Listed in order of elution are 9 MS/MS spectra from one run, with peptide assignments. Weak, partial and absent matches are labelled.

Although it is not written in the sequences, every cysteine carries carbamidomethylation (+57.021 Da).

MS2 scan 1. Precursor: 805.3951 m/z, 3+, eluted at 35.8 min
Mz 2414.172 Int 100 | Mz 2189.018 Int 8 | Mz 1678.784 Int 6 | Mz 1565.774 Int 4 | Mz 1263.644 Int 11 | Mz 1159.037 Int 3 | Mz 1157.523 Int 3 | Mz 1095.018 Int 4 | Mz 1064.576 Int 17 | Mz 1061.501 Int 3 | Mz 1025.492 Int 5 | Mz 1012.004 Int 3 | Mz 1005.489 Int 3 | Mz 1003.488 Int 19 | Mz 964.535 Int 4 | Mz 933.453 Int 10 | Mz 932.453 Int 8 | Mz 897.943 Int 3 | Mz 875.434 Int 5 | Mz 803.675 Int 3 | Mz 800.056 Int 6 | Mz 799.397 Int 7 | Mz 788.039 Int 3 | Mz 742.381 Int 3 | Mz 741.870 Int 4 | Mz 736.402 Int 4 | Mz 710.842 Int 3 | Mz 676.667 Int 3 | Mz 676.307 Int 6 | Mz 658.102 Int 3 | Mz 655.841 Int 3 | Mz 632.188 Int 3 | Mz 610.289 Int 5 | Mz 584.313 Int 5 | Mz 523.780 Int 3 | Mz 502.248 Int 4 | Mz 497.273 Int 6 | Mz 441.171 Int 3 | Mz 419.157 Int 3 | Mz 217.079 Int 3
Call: LISGEHVGSLAMSEAGAGS(-h2o)DVVSMK
Match probability: 0.15
Close rivals: LISGEHVGSLAMSEAGAGSDVVS(-h2o)MK (prob. 0.10); LISGEHVGSLAMSEAGAGSD(-h2o)VVSMK (prob. 0.10); other (prob. 0.65)
Localization is not certain.
Ions assigned (first sequence):
Mz 2414.172 Int 100 = prec | Mz 2189.018 Int 8 = unknown | Mz 1678.784 Int 6 = y18 | Mz 1565.774 Int 4 = unknown | Mz 1263.644 Int 11 = unknown | Mz 1159.037 Int 3 = unknown | Mz 1157.523 Int 3 = unknown | Mz 1095.018 Int 4 = unknown | Mz 1064.576 Int 17 = b11 | Mz 1061.501 Int 3 = unknown | Mz 1025.492 Int 5 = unknown | Mz 1012.004 Int 3 = unknown | Mz 1005.489 Int 3 = unknown | Mz 1003.488 Int 19 = y11 | Mz 964.535 Int 4 = unknown | Mz 933.453 Int 10 = unknown | Mz 932.453 Int 8 = y10 | Mz 897.943 Int 3 = unknown | Mz 875.434 Int 5 = y9 | Mz 803.675 Int 3 = unknown | Mz 800.056 Int 6 = unknown | Mz 799.397 Int 7 = prec-H2O+++ | Mz 788.039 Int 3 = unknown | Mz 742.381 Int 3 = unknown | Mz 741.870 Int 4 = b15++ | Mz 736.402 Int 4 = b7 | Mz 710.842 Int 3 = unknown | Mz 676.667 Int 3 = unknown | Mz 676.307 Int 6 = unknown | Mz 658.102 Int 3 = unknown | Mz 655.841 Int 3 = unknown | Mz 632.188 Int 3 = unknown | Mz 610.289 Int 5 = y13++ | Mz 584.313 Int 5 = unknown | Mz 523.780 Int 3 = unknown | Mz 502.248 Int 4 = y11++ | Mz 497.273 Int 6 = b10++ | Mz 441.171 Int 3 = unknown | Mz 419.157 Int 3 = internal AMSE | Mz 217.079 Int 3 = unknown

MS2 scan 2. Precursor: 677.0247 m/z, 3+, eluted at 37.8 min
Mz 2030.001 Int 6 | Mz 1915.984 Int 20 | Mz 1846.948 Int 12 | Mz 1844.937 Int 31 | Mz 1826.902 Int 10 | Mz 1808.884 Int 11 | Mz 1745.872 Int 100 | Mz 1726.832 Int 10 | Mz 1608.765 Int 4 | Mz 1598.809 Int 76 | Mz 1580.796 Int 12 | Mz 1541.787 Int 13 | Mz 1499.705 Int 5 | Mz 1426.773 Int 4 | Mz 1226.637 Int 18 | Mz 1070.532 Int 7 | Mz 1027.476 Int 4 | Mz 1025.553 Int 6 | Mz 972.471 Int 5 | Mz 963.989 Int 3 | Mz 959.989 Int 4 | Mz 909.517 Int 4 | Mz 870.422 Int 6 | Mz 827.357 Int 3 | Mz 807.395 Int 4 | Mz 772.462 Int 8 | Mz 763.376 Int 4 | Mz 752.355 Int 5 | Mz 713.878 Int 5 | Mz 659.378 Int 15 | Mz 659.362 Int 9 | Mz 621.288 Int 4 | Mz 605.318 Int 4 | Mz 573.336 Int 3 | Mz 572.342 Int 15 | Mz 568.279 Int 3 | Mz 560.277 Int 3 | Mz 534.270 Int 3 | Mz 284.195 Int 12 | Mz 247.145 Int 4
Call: LAVFGDSITTDHISPAGSIK
Match probability: 0.99
Protein match: Aconitate hydratase (acnA, A0A0H3CE29) | Position in protein: 667-686 | Specificity: one end was not made by the enzyme
Ions assigned:
Mz 2030.001 Int 6 = unknown | Mz 1915.984 Int 20 = y19 | Mz 1846.948 Int 12 = unknown | Mz 1844.937 Int 31 = y18 | Mz 1826.902 Int 10 = y18-H2O | Mz 1808.884 Int 11 = unknown | Mz 1745.872 Int 100 = y17 | Mz 1726.832 Int 10 = unknown | Mz 1608.765 Int 4 = unknown | Mz 1598.809 Int 76 = y16 | Mz 1580.796 Int 12 = y16-H2O | Mz 1541.787 Int 13 = y15 | Mz 1499.705 Int 5 = unknown | Mz 1426.773 Int 4 = y14 | Mz 1226.637 Int 18 = y12 | Mz 1070.532 Int 7 = unknown | Mz 1027.476 Int 4 = unknown | Mz 1025.553 Int 6 = unknown | Mz 972.471 Int 5 = unknown | Mz 963.989 Int 3 = unknown | Mz 959.989 Int 4 = unknown | Mz 909.517 Int 4 = y9 | Mz 870.422 Int 6 = unknown | Mz 827.357 Int 3 = unknown | Mz 807.395 Int 4 = unknown | Mz 772.462 Int 8 = y8 | Mz 763.376 Int 4 = unknown | Mz 752.355 Int 5 = unknown | Mz 713.878 Int 5 = y14++ | Mz 659.378 Int 15 = y7 | Mz 659.362 Int 9 = unknown | Mz 621.288 Int 4 = unknown | Mz 605.318 Int 4 = y12-NH3++ | Mz 573.336 Int 3 = unknown | Mz 572.342 Int 15 = y6 | Mz 568.279 Int 3 = unknown | Mz 560.277 Int 3 = unknown | Mz 534.270 Int 3 = unknown | Mz 284.195 Int 12 = b3 | Mz 247.145 Int 4 = internal VF

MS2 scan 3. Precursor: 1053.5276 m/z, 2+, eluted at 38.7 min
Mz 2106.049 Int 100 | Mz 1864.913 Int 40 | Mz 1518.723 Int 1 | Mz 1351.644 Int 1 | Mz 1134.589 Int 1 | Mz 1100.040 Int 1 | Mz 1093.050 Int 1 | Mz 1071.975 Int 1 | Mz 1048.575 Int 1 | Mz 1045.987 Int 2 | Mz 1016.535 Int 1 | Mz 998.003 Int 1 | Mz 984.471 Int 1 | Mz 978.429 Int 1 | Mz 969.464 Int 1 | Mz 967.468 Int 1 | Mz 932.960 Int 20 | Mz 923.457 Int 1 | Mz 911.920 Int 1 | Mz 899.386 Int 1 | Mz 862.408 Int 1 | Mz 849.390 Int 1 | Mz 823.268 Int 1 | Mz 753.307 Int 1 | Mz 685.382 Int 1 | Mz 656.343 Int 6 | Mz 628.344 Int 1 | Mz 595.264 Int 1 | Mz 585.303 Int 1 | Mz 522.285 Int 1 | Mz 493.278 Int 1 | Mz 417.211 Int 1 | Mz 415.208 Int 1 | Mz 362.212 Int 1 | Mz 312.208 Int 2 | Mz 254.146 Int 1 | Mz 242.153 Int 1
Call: IGAPPGYVGYDEGGALTEAIR
Match probability: 0.85
Close rivals: other (prob. 0.15)
Protein match: Chaperone protein ClpB (clpB, Q9A9T4) | Position in protein: 645-665 | Specificity: one end was not made by the enzyme
Ions assigned:
Mz 2106.049 Int 100 = prec | Mz 1864.913 Int 40 = y18 | Mz 1518.723 Int 1 = unknown | Mz 1351.644 Int 1 = y13 | Mz 1134.589 Int 1 = unknown | Mz 1100.040 Int 1 = unknown | Mz 1093.050 Int 1 = unknown | Mz 1071.975 Int 1 = unknown | Mz 1048.575 Int 1 = unknown | Mz 1045.987 Int 2 = unknown | Mz 1016.535 Int 1 = y10 | Mz 998.003 Int 1 = unknown | Mz 984.471 Int 1 = unknown | Mz 978.429 Int 1 = unknown | Mz 969.464 Int 1 = unknown | Mz 967.468 Int 1 = unknown | Mz 932.960 Int 20 = y18++ | Mz 923.457 Int 1 = unknown | Mz 911.920 Int 1 = unknown | Mz 899.386 Int 1 = unknown | Mz 862.408 Int 1 = unknown | Mz 849.390 Int 1 = unknown | Mz 823.268 Int 1 = unknown | Mz 753.307 Int 1 = unknown | Mz 685.382 Int 1 = unknown | Mz 656.343 Int 6 = b7 | Mz 628.344 Int 1 = a7 | Mz 595.264 Int 1 = unknown | Mz 585.303 Int 1 = unknown | Mz 522.285 Int 1 = unknown | Mz 493.278 Int 1 = b6 | Mz 417.211 Int 1 = internal PGYV | Mz 415.208 Int 1 = unknown | Mz 362.212 Int 1 = unknown | Mz 312.208 Int 2 = unknown | Mz 254.146 Int 1 = unknown | Mz 242.153 Int 1 = b3

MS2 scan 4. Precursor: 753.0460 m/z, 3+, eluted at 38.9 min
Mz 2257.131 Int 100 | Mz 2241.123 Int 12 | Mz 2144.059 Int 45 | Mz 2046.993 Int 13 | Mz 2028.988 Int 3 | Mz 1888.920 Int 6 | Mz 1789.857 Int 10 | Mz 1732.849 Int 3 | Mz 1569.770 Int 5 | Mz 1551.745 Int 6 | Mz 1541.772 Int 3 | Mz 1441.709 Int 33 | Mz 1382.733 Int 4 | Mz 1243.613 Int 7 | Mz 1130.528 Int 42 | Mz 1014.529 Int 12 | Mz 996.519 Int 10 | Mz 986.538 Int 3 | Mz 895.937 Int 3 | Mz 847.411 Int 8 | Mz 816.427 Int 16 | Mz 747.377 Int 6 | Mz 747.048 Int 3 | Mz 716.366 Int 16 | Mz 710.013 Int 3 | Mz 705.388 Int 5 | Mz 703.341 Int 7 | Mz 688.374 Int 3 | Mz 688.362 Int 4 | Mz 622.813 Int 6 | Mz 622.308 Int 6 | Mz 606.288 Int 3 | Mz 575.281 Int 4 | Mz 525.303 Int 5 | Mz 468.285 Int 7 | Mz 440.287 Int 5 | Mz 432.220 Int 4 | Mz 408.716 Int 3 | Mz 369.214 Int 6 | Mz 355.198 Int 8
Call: IPSAVGYQPTLAT(-h2o)EMGNLQER
Match probability: 0.60
Close rivals: IPSAVGYQPTLATE(-h2o)MGNLQER (prob. 0.25)
Localization is not certain.
Protein match: ATP synthase subunit beta (atpD, Q9A2V9) | Position in protein: 337-357
Ions assigned (first sequence):
Mz 2257.131 Int 100 = prec | Mz 2241.123 Int 12 = unknown | Mz 2144.059 Int 45 = y20 | Mz 2046.993 Int 13 = y19 | Mz 2028.988 Int 3 = y19-H2O | Mz 1888.920 Int 6 = y17 | Mz 1789.857 Int 10 = y16 | Mz 1732.849 Int 3 = y15 | Mz 1569.770 Int 5 = y14 | Mz 1551.745 Int 6 = y14-H2O | Mz 1541.772 Int 3 = b15 | Mz 1441.709 Int 33 = y13 | Mz 1382.733 Int 4 = unknown | Mz 1243.613 Int 7 = y11 | Mz 1130.528 Int 42 = y10 | Mz 1014.529 Int 12 = b10 | Mz 996.519 Int 10 = b10-H2O | Mz 986.538 Int 3 = a10 | Mz 895.937 Int 3 = unknown | Mz 847.411 Int 8 = y7 | Mz 816.427 Int 16 = b8 | Mz 747.377 Int 6 = prec-NH3+++ | Mz 747.048 Int 3 = prec-H2O+++ | Mz 716.366 Int 16 = y6 | Mz 710.013 Int 3 = unknown | Mz 705.388 Int 5 = unknown | Mz 703.341 Int 7 = unknown | Mz 688.374 Int 3 = unknown | Mz 688.362 Int 4 = b7 | Mz 622.813 Int 6 = y11++ M+1 | Mz 622.308 Int 6 = y11++ | Mz 606.288 Int 3 = unknown | Mz 575.281 Int 4 = internal PSAVGY | Mz 525.303 Int 5 = b6 | Mz 468.285 Int 7 = b5 | Mz 440.287 Int 5 = a5 | Mz 432.220 Int 4 = y3 | Mz 408.716 Int 3 = unknown | Mz 369.214 Int 6 = b4 | Mz 355.198 Int 8 = internal PSAV

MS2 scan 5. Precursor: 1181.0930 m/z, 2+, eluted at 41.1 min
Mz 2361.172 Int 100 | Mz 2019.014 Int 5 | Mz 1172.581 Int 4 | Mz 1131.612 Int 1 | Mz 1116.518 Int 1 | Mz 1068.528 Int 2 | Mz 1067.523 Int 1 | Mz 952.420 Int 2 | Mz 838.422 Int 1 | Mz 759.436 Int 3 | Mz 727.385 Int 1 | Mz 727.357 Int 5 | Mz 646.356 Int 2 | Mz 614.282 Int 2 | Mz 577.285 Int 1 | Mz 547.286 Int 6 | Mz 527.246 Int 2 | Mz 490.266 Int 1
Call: LNDPSSIQGGFNSGN(deam)LLVGDISR
Match probability: 0.80
Close rivals: LNDPSSIQGGFN(deam)SGNLLVGDISR (prob. 0.05)
Localization is not certain.
Protein match: Vitamin B12 receptor (CCNA_01826, A0A0H3C7I0) | Position in protein: 121-143
Ions assigned (first sequence):
Mz 2361.172 Int 100 = prec | Mz 2019.014 Int 5 = y20 | Mz 1172.581 Int 4 = prec-NH3++ | Mz 1131.612 Int 1 = y11 | Mz 1116.518 Int 1 = b11 | Mz 1068.528 Int 2 = unknown | Mz 1067.523 Int 1 = y21++ | Mz 952.420 Int 2 = b10-NH3 | Mz 838.422 Int 1 = unknown | Mz 759.436 Int 3 = y7 | Mz 727.385 Int 1 = unknown | Mz 727.357 Int 5 = b7 | Mz 646.356 Int 2 = y6 | Mz 614.282 Int 2 = b6 | Mz 577.285 Int 1 = unknown | Mz 547.286 Int 6 = y5 | Mz 527.246 Int 2 = b5 | Mz 490.266 Int 1 = y4

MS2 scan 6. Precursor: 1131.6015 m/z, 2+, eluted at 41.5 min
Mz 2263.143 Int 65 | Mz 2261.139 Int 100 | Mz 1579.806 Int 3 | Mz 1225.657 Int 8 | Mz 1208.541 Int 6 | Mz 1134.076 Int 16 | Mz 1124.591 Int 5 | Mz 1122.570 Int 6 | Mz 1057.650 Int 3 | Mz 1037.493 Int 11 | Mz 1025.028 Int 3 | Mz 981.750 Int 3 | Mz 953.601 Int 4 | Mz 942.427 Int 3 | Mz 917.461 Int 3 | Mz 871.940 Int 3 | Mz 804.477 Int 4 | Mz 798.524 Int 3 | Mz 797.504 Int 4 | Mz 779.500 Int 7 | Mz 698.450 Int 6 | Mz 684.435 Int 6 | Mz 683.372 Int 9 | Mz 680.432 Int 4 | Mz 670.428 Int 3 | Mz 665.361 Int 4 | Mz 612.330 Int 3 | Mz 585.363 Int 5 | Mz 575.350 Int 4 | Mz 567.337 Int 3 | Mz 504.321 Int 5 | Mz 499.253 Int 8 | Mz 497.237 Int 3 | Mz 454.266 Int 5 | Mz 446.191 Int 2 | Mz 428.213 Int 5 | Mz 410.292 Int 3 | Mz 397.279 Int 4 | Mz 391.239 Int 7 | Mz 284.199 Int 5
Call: IIGITSIVGVTGNPGQTN(deam)YAASK
Match probability: 0.25
Close rivals: IIGITSIVGVTGNPGQ(deam)TNYAASK (prob. 0.15); other (prob. 0.60)
Localization is not certain.
Ions assigned (first sequence):
Mz 2263.143 Int 65 = unknown | Mz 2261.139 Int 100 = unknown | Mz 1579.806 Int 3 = unknown | Mz 1225.657 Int 8 = unknown | Mz 1208.541 Int 6 = y12 | Mz 1134.076 Int 16 = unknown | Mz 1124.591 Int 5 = unknown | Mz 1122.570 Int 6 = unknown | Mz 1057.650 Int 3 = unknown | Mz 1037.493 Int 11 = y10 | Mz 1025.028 Int 3 = unknown | Mz 981.750 Int 3 = unknown | Mz 953.601 Int 4 = b10 | Mz 942.427 Int 3 = unknown | Mz 917.461 Int 3 = unknown | Mz 871.940 Int 3 = unknown | Mz 804.477 Int 4 = unknown | Mz 798.524 Int 3 = unknown | Mz 797.504 Int 4 = b8 | Mz 779.500 Int 7 = b8-H2O | Mz 698.450 Int 6 = b7 | Mz 684.435 Int 6 = unknown | Mz 683.372 Int 9 = unknown | Mz 680.432 Int 4 = b7-H2O | Mz 670.428 Int 3 = unknown | Mz 665.361 Int 4 = unknown | Mz 612.330 Int 3 = unknown | Mz 585.363 Int 5 = b6 | Mz 575.350 Int 4 = unknown | Mz 567.337 Int 3 = unknown | Mz 504.321 Int 5 = unknown | Mz 499.253 Int 8 = unknown | Mz 497.237 Int 3 = unknown | Mz 454.266 Int 5 = unknown | Mz 446.191 Int 2 = unknown | Mz 428.213 Int 5 = unknown | Mz 410.292 Int 3 = unknown | Mz 397.279 Int 4 = b4 | Mz 391.239 Int 7 = unknown | Mz 284.199 Int 5 = b3

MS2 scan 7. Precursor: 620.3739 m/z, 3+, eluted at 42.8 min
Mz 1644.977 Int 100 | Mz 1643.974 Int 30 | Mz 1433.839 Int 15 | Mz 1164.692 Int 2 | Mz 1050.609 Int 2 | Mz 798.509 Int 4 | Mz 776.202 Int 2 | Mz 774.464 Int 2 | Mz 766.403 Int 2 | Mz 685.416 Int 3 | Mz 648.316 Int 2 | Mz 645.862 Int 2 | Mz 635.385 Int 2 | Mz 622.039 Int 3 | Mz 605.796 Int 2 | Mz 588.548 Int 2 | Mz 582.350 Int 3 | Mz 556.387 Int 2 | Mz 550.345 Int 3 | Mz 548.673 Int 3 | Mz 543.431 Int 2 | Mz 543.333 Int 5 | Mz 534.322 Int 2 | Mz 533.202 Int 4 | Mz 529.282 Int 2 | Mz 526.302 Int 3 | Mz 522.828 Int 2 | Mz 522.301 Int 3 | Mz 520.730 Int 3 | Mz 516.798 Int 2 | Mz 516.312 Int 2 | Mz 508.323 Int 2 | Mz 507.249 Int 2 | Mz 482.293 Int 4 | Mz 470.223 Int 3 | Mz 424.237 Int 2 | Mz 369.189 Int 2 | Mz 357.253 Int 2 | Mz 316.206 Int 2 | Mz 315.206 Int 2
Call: TLPIGTIIHN(deam)IELKPAK
Match probability: 0.95
Protein match: Large ribosomal subunit protein uL2 (rplB, B8H4D7) | Position in protein: 134-150
Ions assigned:
Mz 1644.977 Int 100 = y15 | Mz 1643.974 Int 30 = unknown | Mz 1433.839 Int 15 = unknown | Mz 1164.692 Int 2 = unknown | Mz 1050.609 Int 2 = y9 | Mz 798.509 Int 4 = y7 | Mz 776.202 Int 2 = unknown | Mz 774.464 Int 2 = y14++ | Mz 766.403 Int 2 = unknown | Mz 685.416 Int 3 = y6 | Mz 648.316 Int 2 = unknown | Mz 645.862 Int 2 = unknown | Mz 635.385 Int 2 = unknown | Mz 622.039 Int 3 = unknown | Mz 605.796 Int 2 = unknown | Mz 588.548 Int 2 = unknown | Mz 582.350 Int 3 = y10++ | Mz 556.387 Int 2 = y5 | Mz 550.345 Int 3 = unknown | Mz 548.673 Int 3 = unknown | Mz 543.431 Int 2 = unknown | Mz 543.333 Int 5 = unknown | Mz 534.322 Int 2 = unknown | Mz 533.202 Int 4 = unknown | Mz 529.282 Int 2 = unknown | Mz 526.302 Int 3 = unknown | Mz 522.828 Int 2 = unknown | Mz 522.301 Int 3 = b10-H2O++ | Mz 520.730 Int 3 = unknown | Mz 516.798 Int 2 = y9-H2O++ | Mz 516.312 Int 2 = unknown | Mz 508.323 Int 2 = unknown | Mz 507.249 Int 2 = unknown | Mz 482.293 Int 4 = b5 | Mz 470.223 Int 3 = unknown | Mz 424.237 Int 2 = unknown | Mz 369.189 Int 2 = unknown | Mz 357.253 Int 2 = unknown | Mz 316.206 Int 2 = unknown | Mz 315.206 Int 2 = y3

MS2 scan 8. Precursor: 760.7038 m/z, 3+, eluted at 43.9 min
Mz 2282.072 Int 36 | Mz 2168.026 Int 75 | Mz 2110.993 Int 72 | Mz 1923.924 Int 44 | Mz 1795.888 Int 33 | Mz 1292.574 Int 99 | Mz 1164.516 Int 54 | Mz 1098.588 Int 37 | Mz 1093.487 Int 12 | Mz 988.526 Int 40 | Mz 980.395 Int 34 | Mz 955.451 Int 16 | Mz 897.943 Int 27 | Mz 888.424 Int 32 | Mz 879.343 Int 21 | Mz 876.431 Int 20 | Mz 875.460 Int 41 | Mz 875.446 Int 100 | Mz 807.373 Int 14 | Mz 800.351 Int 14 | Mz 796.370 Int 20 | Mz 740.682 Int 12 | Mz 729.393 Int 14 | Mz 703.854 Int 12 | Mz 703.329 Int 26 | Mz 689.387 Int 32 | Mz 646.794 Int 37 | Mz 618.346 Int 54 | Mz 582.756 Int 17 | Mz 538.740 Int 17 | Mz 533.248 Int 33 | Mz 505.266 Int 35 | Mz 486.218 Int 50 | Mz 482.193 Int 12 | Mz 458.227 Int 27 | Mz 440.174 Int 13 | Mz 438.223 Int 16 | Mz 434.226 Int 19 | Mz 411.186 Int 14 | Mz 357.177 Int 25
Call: LGGEEGGEQTLAQLDAAIAEASK with a sodium ion in place of a proton (+21.982 Da) (unlocalised)
Match probability: 0.90
Protein match: Thiol:disulfide interchange protein dsbA (CCNA_00379, A0A0H3C562) | Position in protein: 182-204
Ions assigned:
Mz 2282.072 Int 36 = unknown | Mz 2168.026 Int 75 = unknown | Mz 2110.993 Int 72 = unknown | Mz 1923.924 Int 44 = y19 | Mz 1795.888 Int 33 = unknown | Mz 1292.574 Int 99 = b13 | Mz 1164.516 Int 54 = b12 | Mz 1098.588 Int 37 = y11-H2O | Mz 1093.487 Int 12 = b11 | Mz 988.526 Int 40 = y10 | Mz 980.395 Int 34 = b10 | Mz 955.451 Int 16 = unknown | Mz 897.943 Int 27 = y18++ | Mz 888.424 Int 32 = unknown | Mz 879.343 Int 21 = b9 | Mz 876.431 Int 20 = unknown | Mz 875.460 Int 41 = unknown | Mz 875.446 Int 100 = y9 | Mz 807.373 Int 14 = unknown | Mz 800.351 Int 14 = unknown | Mz 796.370 Int 20 = unknown | Mz 740.682 Int 12 = unknown | Mz 729.393 Int 14 = unknown | Mz 703.854 Int 12 = unknown | Mz 703.329 Int 26 = unknown | Mz 689.387 Int 32 = y7 | Mz 646.794 Int 37 = unknown | Mz 618.346 Int 54 = y6 | Mz 582.756 Int 17 = unknown | Mz 538.740 Int 17 = unknown | Mz 533.248 Int 33 = unknown | Mz 505.266 Int 35 = y5 | Mz 486.218 Int 50 = b5 | Mz 482.193 Int 12 = unknown | Mz 458.227 Int 27 = a5 | Mz 440.174 Int 13 = unknown | Mz 438.223 Int 16 = y9++ | Mz 434.226 Int 19 = y4 | Mz 411.186 Int 14 = unknown | Mz 357.177 Int 25 = b4

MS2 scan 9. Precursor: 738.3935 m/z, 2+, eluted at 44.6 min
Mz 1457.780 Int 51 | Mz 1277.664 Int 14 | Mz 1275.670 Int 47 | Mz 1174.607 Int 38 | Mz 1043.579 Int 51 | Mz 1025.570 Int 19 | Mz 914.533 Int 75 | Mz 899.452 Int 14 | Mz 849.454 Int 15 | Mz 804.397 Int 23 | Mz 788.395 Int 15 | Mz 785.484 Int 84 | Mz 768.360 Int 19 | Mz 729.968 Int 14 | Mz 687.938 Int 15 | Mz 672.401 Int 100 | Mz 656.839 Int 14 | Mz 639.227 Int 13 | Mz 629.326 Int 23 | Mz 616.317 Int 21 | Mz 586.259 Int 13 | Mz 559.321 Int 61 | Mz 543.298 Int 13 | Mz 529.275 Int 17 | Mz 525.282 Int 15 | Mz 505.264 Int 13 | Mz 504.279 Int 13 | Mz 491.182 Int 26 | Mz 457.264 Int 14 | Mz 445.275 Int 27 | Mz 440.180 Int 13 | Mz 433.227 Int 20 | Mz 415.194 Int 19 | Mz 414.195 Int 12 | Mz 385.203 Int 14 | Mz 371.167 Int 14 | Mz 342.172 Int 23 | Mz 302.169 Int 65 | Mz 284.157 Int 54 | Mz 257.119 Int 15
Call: TVTMQ(deam)ELINNIAK
Match probability: 0.99
Protein match: ATP synthase subunit beta (atpD, Q9A2V9) | Position in protein: 219-231
Ions assigned:
Mz 1457.780 Int 51 = unknown | Mz 1277.664 Int 14 = unknown | Mz 1275.670 Int 47 = y11 | Mz 1174.607 Int 38 = y10 | Mz 1043.579 Int 51 = y9 | Mz 1025.570 Int 19 = y9-H2O | Mz 914.533 Int 75 = y8 | Mz 899.452 Int 14 = b8-H2O | Mz 849.454 Int 15 = unknown | Mz 804.397 Int 23 = unknown | Mz 788.395 Int 15 = unknown | Mz 785.484 Int 84 = y7 | Mz 768.360 Int 19 = unknown | Mz 729.968 Int 14 = unknown | Mz 687.938 Int 15 = unknown | Mz 672.401 Int 100 = y6 | Mz 656.839 Int 14 = unknown | Mz 639.227 Int 13 = unknown | Mz 629.326 Int 23 = y11-H2O++ | Mz 616.317 Int 21 = unknown | Mz 586.259 Int 13 = unknown | Mz 559.321 Int 61 = y5 | Mz 543.298 Int 13 = unknown | Mz 529.275 Int 17 = unknown | Mz 525.282 Int 15 = unknown | Mz 505.264 Int 13 = unknown | Mz 504.279 Int 13 = unknown | Mz 491.182 Int 26 = internal TMQ(deam)E | Mz 457.264 Int 14 = unknown | Mz 445.275 Int 27 = y4 | Mz 440.180 Int 13 = unknown | Mz 433.227 Int 20 = unknown | Mz 415.194 Int 19 = b4-H2O | Mz 414.195 Int 12 = unknown | Mz 385.203 Int 14 = unknown | Mz 371.167 Int 14 = unknown | Mz 342.172 Int 23 = unknown | Mz 302.169 Int 65 = b3 | Mz 284.157 Int 54 = b3-H2O | Mz 257.119 Int 15 = unknown

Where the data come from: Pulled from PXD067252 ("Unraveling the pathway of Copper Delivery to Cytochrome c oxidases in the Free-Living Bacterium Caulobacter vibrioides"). Sample origin: Caulobacter vibrioides NA1000. Recorded for this sample: strain: NA1000; material: whole cells. Proteins were subjected to digestion with trypsin. Spectrometer: timsTOF Pro.